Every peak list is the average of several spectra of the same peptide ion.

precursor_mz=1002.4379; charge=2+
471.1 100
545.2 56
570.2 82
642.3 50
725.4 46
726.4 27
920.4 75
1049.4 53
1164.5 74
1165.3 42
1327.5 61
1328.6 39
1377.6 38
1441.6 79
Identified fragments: y8 at 920.4, y9 +E at 1049.4, y10 +D at 1164.5, y11 +Y at 1327.5, y12 +N at 1441.6, y5-H2O at 570.2, b6-H2O at 545.2, y10 M+1 at 1165.3, y11 M+1 at 1328.6
Putative peptide: ASM[+15.9949]GSINYDEGQM[+15.9949]EALQK
Conf.: 90%
Mods: oxidation on M3 and oxidation on M13 | Stretches of unproven order: A1-I6, G11-K18

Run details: Taxon: Zea mays. Which fragmentation method? HCD. MS2 resolution: low (0.5 m/z tolerance).